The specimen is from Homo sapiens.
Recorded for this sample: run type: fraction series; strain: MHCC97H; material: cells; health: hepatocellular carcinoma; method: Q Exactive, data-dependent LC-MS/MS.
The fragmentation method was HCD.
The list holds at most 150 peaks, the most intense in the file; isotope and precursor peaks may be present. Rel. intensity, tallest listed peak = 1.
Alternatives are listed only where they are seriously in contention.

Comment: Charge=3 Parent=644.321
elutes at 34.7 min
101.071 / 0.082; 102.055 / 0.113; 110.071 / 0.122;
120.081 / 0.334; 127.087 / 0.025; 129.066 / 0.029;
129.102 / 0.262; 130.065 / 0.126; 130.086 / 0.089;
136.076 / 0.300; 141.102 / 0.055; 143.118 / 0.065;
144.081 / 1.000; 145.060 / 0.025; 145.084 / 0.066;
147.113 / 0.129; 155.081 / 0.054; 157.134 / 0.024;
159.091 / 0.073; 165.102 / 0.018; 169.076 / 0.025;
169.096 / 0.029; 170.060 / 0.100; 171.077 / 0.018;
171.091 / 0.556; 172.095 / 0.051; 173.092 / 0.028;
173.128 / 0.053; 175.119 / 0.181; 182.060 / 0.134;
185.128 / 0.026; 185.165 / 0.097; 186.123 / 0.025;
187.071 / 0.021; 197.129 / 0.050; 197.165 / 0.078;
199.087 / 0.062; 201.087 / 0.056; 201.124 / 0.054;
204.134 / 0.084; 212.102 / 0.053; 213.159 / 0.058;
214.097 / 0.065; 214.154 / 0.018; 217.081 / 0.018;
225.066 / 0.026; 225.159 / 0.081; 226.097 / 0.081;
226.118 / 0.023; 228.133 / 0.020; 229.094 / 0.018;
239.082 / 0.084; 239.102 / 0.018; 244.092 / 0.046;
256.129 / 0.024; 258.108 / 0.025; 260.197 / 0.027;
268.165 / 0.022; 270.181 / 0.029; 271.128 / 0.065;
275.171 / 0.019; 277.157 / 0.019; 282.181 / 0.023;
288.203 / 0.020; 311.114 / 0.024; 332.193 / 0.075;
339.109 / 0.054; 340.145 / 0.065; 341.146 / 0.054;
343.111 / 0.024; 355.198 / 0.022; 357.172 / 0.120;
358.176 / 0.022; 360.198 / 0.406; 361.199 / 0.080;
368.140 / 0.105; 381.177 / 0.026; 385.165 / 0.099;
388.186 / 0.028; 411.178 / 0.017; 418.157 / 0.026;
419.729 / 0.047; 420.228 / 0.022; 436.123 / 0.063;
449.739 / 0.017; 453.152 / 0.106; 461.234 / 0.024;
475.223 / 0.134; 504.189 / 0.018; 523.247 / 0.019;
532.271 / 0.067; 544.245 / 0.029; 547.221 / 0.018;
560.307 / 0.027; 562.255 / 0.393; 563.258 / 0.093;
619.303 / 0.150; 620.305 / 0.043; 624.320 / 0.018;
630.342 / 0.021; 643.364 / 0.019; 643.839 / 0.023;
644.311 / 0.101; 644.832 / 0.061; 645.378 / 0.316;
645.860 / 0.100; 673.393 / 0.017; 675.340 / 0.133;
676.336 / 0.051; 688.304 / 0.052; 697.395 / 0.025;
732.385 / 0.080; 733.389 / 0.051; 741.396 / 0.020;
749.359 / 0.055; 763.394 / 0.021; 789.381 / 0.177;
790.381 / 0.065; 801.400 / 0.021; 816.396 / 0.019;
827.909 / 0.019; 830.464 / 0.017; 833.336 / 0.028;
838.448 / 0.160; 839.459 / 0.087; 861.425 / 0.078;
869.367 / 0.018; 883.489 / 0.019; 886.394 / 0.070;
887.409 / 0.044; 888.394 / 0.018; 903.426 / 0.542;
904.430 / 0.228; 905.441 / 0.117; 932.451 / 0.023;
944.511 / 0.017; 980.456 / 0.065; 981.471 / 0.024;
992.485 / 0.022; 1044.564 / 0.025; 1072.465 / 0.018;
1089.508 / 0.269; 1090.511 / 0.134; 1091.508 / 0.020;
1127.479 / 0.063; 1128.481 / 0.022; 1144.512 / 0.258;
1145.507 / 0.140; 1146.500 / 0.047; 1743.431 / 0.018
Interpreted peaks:
imm. Q 101.071
imm. E 102.055
imm. W 159.091
y1 175.119
b4-NH3^2 256.129
y3 360.198
y3 M+1 361.199
y4 475.223
y5-H2O 544.245
y5 562.255
y5 M+1 563.258
y6 675.340
y7 789.381
y7 M+1 790.381
y8-NH3 886.394
y8 903.426
y8 M+1 904.430
y8 M+2 905.441
y9-NH3 1072.465
y9 1089.508
y9 M+1 1090.511
y9 M+2 1091.508
Best hit: [Carbamyl]-KEINKWWNNLSDGQR
Confidence: fairly high, 95%
Modified residues: carbamylation on the N-terminus
Elemental formula: C84H127N27O26
Calculated monoisotopic mass: 1929.9446 Da
Share of listed intensity explained: 28%
From protein: Presenilin-associated rhomboid-like protein, mitochondrial (PARL, Q9H300)
Position in protein: 153-167
Taxon: Homo sapiens
Neutral mass: 1929.941 Da
Residues whose order the peaks leave open: K1-W6, G13-Q14